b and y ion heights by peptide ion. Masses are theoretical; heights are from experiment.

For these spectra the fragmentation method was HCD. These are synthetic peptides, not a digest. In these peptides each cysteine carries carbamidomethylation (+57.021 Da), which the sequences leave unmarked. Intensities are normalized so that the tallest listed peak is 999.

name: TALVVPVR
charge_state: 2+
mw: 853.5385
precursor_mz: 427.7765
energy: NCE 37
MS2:
173.092 849 (b2)
175.119 460 (y1)
274.187 30 (y2)
286.176 220 (b3)
371.240 729 (y3)
385.245 20 (b4)
470.309 989 (y4)
569.377 999 (y5)
682.461 729 (y6)
753.498 90 (y7)

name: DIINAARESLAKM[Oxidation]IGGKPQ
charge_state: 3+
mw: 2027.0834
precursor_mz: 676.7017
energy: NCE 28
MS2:
147.076 999 (y1)
229.118 416 (b2)
244.129 624 (y2)
342.202 125 (b3)
373.697 166 (y7^2+)
437.744 208 (y8^2+)
473.263 166 (y9^2+)
486.267 458 (y5)
573.321 83 (y11^2+)
599.351 333 (y6)
715.377 208 (b13^2+)
746.387 291 (y7)
771.919 208 (b14^2+)
786.930 83 (y15^2+)
843.951 250 (y16^2+)
874.482 83 (y8)
883.463 166 (b8)
892.988 749 (b17^2+)
900.493 208 (y17^2+)
941.514 125 (b18^2+)
1083.579 125 (b10)
1154.616 250 (b11)
1282.711 125 (b12)

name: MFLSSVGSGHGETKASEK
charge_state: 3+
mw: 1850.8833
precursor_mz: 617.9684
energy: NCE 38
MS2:
147.113 609 (y1)
276.155 160 (y2)
279.116 999 (b2)
363.187 440 (y3)
392.200 190 (b3)
434.225 440 (y4)
493.749 290 (y9^2+)
522.259 80 (y10^2+)
562.320 140 (y5)
565.775 220 (y11^2+)
566.264 120 (b5)
594.286 739 (y12^2+)
643.820 300 (y13^2+)
663.367 340 (y6)
687.336 360 (y14^2+)
722.354 210 (b7)
730.852 739 (y15^2+)
787.394 480 (y16^2+)
792.410 140 (y7)
849.431 919 (y8)
986.490 320 (y9)
1043.512 300 (y10)
1130.544 200 (y11)
1187.565 689 (y12)
1286.634 90 (y13)
1373.666 70 (y14)

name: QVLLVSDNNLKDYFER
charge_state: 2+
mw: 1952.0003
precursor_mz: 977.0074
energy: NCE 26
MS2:
175.119 210 (y1)
228.134 569 (b2)
304.162 60 (y2)
341.218 779 (b3)
451.230 140 (y3)
454.302 589 (b4)
553.371 320 (b5)
599.796 60 (y9^2+)
614.293 440 (y4)
640.403 50 (b6)
700.826 140 (y11^2+)
729.320 300 (y5)
750.360 180 (y12^2+)
755.430 50 (b7)
806.902 410 (y13^2+)
857.415 240 (y6)
863.444 989 (y14^2+)
912.978 150 (y15^2+)
970.499 60 (y7)
1084.542 130 (y8)
1096.600 60 (b10)
1198.585 300 (y9)
1313.612 220 (y10)
1400.644 999 (y11)
1499.713 500 (y12)
1612.797 180 (y13)

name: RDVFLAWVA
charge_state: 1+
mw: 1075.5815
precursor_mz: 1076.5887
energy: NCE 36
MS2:
189.123 135 (y2)
272.135 999 (b2)
371.204 442 (b3)
518.272 288 (b4)
631.356 403 (b5)
702.393 519 (b6)
888.473 346 (b7)

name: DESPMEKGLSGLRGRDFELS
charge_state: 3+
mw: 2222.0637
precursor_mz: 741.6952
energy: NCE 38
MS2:
106.050 90 (y1)
219.134 90 (y2)
245.077 999 (b2)
332.109 110 (b3)
429.162 50 (b4)
575.304 30 (y10^2+)
618.820 60 (y11^2+)
675.362 70 (y12^2+)
703.873 599 (y13^2+)
767.920 729 (y14^2+)
832.442 789 (y15^2+)
897.962 639 (y16^2+)
946.488 869 (y17^2+)
990.004 280 (y18^2+)

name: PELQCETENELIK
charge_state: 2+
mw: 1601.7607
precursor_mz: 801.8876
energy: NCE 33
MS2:
147.113 210 (y1)
227.103 999 (b2)
260.197 160 (y2)
340.187 340 (b3)
373.281 110 (y3)
468.245 180 (b4)
502.324 50 (y4)
616.366 130 (y5)
628.276 50 (b5)
632.298 20 (y10^2+)
745.409 80 (y6)
757.319 70 (b6)
846.457 200 (y7)
858.366 60 (b7)
975.499 160 (y8)
987.409 90 (b8)
1101.452 70 (b9)
1135.530 400 (y9)
1230.494 140 (b10)
1263.589 140 (y10)
1343.578 30 (b11)
1376.673 170 (y11)
1505.715 40 (y12)

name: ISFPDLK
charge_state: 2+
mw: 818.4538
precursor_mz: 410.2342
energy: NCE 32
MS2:
147.113 160 (y1)
201.123 180 (b2)
236.642 20 (y4^2+)
260.197 480 (y2)
375.224 110 (y3)
445.245 50 (b4)
472.277 999 (y4)
560.271 20 (b5)
619.345 240 (y5)
706.377 390 (y6)